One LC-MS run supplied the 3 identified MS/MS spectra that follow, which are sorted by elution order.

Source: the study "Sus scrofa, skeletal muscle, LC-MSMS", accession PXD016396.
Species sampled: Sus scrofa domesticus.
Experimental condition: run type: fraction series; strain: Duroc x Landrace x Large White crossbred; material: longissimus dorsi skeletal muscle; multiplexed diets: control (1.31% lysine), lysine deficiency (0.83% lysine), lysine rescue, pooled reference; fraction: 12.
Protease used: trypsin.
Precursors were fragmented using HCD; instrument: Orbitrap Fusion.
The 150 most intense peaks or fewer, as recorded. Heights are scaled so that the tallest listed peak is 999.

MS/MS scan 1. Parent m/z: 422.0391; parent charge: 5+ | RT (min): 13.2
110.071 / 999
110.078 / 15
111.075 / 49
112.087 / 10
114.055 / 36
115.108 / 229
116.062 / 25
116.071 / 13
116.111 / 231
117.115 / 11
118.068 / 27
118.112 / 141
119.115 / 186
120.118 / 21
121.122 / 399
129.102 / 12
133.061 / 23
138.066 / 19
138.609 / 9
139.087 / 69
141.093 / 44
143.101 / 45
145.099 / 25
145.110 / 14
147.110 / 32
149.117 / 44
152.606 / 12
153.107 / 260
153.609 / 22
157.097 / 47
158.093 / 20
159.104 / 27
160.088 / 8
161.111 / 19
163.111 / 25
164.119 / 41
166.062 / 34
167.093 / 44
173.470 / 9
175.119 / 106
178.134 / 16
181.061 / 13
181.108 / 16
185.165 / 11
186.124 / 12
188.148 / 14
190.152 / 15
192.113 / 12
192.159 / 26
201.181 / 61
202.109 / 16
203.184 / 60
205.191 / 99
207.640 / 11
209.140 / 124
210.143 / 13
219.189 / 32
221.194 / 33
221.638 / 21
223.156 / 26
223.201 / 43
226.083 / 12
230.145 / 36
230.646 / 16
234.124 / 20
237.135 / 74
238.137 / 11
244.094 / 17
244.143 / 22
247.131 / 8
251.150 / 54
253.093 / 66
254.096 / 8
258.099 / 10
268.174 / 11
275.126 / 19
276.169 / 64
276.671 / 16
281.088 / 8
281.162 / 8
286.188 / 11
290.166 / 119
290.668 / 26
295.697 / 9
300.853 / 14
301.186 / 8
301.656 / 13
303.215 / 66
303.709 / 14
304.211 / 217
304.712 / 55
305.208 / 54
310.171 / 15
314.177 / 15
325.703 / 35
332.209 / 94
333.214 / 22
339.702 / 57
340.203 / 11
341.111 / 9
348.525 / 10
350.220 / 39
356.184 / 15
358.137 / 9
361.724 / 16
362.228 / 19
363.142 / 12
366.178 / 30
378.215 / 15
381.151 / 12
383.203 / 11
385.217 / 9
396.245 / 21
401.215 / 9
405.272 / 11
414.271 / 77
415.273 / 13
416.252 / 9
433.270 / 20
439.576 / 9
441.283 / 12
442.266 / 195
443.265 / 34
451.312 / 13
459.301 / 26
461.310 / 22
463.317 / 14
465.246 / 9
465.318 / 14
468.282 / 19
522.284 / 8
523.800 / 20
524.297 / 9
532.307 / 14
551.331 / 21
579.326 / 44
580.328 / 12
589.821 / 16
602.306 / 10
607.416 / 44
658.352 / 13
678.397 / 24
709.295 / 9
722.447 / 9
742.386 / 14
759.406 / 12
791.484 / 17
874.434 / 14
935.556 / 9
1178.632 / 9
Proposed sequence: [iTRAQ8plex]-HHVLHDQNVDK[iTRAQ8plex]R
How sure: very strong, 99%
Modified residues: an iTRAQ 8-plex tag on the N-terminus and an iTRAQ 8-plex tag on K11
Monoisotopic mass: 2105.1704 Da
Precursor mass error: -5.3 ppm
Explained peaks:
  175.119 y1
  607.416 y2
  304.211 y2²⁺
  722.447 y3
  361.724 y3²⁺
  935.556 y5
  468.282 y5²⁺
  532.307 y6²⁺
  1178.632 y7
  589.821 y7²⁺
  658.352 y8²⁺
  442.266 b1
  221.638 b1²⁺
  579.326 b2
  290.166 b2²⁺
  678.397 b3
  339.702 b3²⁺
  791.484 b4
  396.245 b4²⁺
  522.284 b6²⁺
  348.525 b6³⁺
  158.093 y1-NH3
  295.697 y2-NH3²⁺
  523.800 y6-NH3²⁺
  281.162 b2-H2O²⁺
  414.271 a1
  551.331 a2
  209.140 HV-CO internal
  223.156 LH-CO internal
  237.135 HV internal
  244.094 DQ internal
  251.150 LH internal
  253.093 HD internal
  366.178 LHD internal
  381.151 HDQ internal
  465.246 VLHD internal
  110.071 immonium H
  112.087 immonium R-NH3
  305.208 tag ion
  115.108 reporter ion
  116.111 reporter ion
  117.115 reporter ion
  118.112 reporter ion
  119.115 reporter ion
  120.118 reporter ion
  121.122 reporter ion
  111.075 immonium H M+1
  210.143 HV-CO internal M+1
  238.137 HV internal M+1
  254.096 HD internal M+1
  290.668 b2²⁺ M+1
  304.712 y2²⁺ M+1
  340.203 b3²⁺ M+1
  415.273 a1 M+1
  443.265 b1 M+1
  524.297 y6-NH3²⁺ M+1
  580.328 b2 M+1

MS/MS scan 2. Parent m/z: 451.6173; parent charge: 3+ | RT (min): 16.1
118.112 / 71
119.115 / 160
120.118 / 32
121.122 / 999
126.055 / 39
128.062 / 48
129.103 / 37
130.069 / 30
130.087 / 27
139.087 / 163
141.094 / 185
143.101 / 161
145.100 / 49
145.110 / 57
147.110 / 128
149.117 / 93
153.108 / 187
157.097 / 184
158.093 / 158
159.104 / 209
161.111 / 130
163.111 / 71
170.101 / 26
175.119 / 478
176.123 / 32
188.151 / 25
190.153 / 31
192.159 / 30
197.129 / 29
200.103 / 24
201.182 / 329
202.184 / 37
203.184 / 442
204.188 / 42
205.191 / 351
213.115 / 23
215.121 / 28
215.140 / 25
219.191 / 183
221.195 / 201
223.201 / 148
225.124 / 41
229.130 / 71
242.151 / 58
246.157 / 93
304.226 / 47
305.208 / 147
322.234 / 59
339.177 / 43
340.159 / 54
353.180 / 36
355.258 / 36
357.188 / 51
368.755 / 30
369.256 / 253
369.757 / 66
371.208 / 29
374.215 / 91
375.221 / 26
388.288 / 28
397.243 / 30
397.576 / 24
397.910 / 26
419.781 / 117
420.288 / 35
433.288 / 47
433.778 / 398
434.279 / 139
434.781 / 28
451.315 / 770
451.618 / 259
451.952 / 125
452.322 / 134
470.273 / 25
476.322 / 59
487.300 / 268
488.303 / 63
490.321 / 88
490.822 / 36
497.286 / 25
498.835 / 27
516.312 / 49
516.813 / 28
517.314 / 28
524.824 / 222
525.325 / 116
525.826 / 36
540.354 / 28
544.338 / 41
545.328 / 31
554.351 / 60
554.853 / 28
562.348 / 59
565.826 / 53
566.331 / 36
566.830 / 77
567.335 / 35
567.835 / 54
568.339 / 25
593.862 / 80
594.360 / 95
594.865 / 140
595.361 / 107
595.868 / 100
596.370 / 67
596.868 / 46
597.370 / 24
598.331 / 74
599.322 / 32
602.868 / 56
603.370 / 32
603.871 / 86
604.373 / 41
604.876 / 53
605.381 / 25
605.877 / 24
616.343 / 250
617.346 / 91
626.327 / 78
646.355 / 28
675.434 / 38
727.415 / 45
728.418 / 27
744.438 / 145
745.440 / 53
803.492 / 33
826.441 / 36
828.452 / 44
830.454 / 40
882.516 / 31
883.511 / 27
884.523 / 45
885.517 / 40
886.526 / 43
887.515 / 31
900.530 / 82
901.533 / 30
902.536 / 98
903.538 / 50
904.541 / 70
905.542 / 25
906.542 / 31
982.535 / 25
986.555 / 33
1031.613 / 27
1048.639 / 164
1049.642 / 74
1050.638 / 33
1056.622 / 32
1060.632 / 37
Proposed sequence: [iTRAQ8plex]-K[iTRAQ8plex]ELGAAR
How sure: strong, 95%
Modified residues: an iTRAQ 8-plex tag on the N-terminus and an iTRAQ 8-plex tag on K1
Monoisotopic mass: 1351.8397 Da
Precursor mass error: -7.1 ppm
Explained peaks:
  175.119 y1
  246.157 y2
  374.215 y4
  487.300 y5
  616.343 y6
  369.256 b1²⁺
  433.778 b2²⁺
  490.321 b3²⁺
  554.351 b5²⁺
  158.093 y1-NH3
  229.130 y2-NH3
  357.188 y4-NH3
  470.273 y5-NH3
  598.331 y6-H2O
  599.322 y6-NH3
  451.618 precursor³⁺
  200.103 GAA internal
  242.151 LGA internal
  118.112 reporter ion
  119.115 reporter ion
  120.118 reporter ion
  121.122 reporter ion
  176.123 y1 M+1
  369.757 b1²⁺ M+1
  375.221 y4 M+1
  434.279 b2²⁺ M+1
  434.781 b2²⁺ M+2
  451.952 precursor³⁺ M+1
  488.303 y5 M+1
  490.822 b3²⁺ M+1
  554.853 b5²⁺ M+1
  617.346 y6 M+1

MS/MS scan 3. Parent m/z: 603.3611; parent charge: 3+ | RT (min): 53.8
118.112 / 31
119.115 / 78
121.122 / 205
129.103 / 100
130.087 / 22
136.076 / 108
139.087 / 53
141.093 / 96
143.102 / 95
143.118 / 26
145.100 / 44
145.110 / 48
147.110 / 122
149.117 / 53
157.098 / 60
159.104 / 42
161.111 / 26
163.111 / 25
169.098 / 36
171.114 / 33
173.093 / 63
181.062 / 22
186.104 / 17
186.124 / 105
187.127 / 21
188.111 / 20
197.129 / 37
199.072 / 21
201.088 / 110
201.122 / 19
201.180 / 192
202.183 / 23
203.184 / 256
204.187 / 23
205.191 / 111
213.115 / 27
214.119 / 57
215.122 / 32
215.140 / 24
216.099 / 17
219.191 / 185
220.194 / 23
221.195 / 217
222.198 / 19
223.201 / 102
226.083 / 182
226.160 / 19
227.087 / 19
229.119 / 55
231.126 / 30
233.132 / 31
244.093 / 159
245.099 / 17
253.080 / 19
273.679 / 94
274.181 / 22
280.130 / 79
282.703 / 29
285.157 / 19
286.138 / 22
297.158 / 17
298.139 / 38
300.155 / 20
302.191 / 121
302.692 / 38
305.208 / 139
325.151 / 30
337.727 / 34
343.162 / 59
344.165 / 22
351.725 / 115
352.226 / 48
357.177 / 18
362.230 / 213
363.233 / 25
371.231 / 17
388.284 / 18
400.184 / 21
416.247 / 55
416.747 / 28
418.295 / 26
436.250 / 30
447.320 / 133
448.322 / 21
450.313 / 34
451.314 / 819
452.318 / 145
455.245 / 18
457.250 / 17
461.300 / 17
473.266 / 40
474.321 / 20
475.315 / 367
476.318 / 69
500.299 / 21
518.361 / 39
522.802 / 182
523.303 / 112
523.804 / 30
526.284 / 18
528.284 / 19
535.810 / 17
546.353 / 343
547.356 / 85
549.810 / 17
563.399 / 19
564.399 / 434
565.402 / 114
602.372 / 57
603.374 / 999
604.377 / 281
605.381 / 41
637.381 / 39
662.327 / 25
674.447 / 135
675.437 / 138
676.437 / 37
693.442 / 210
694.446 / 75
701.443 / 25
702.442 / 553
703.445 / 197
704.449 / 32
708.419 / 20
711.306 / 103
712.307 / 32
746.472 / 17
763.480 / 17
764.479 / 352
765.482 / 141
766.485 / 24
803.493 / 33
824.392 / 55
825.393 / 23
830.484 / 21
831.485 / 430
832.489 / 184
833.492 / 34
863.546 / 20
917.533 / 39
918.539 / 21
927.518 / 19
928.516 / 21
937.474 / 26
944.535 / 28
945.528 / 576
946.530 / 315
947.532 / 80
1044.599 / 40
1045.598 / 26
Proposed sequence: [iTRAQ8plex]-GLAGVENVAELK[iTRAQ8plex]
How sure: very strong, 99%
Modified residues: an iTRAQ 8-plex tag on the N-terminus and an iTRAQ 8-plex tag on K12
Monoisotopic mass: 1807.0665 Da
Precursor mass error: -2.8 ppm
Explained peaks:
  451.314 y1
  226.160 y1²⁺
  564.399 y2
  282.703 y2²⁺
  693.442 y3
  764.479 y4
  863.546 y5
  362.230 b1
  475.315 b2
  546.353 b3
  702.442 b5
  831.485 b6
  945.528 b7
  1044.599 b8
  675.437 y3-H2O
  746.472 y4-H2O
  927.518 b7-H2O
  447.320 a2
  518.361 a3
  674.447 a5
  803.493 a6
  917.533 a7
  129.103 GV-CO internal
  143.118 VA-CO internal
  157.098 GV internal
  171.114 VA internal
  173.093 AE-CO internal
  186.124 NV-CO internal
  201.088 AE internal
  201.122 VE-CO internal
  214.119 NV internal
  216.099 EN-CO internal
  226.083 EN-H2O internal
  229.119 VE internal
  244.093 EN internal
  285.157 NVA internal
  286.138 GVE internal
  300.155 VAE internal
  325.151 VEN-H2O internal
  343.162 VEN internal
  357.177 AGVE internal
  118.112 reporter ion
  119.115 reporter ion
  121.122 reporter ion
  187.127 NV-CO internal M+1
  227.087 EN-H2O internal M+1
  245.099 EN internal M+1
  344.165 VEN internal M+1
  363.233 b1 M+1
  448.322 a2 M+1
  452.318 y1 M+1
  476.318 b2 M+1
  547.356 b3 M+1
  565.402 y2 M+1
  676.437 y3-H2O M+1
  694.446 y3 M+1
  703.445 b5 M+1
  704.449 b5 M+2
  765.482 y4 M+1
  766.485 y4 M+2
  832.489 b6 M+1
  833.492 b6 M+2
  918.539 a7 M+1
  928.516 b7-H2O M+1
  946.530 b7 M+1
  947.532 b7 M+2
  1045.598 b8 M+1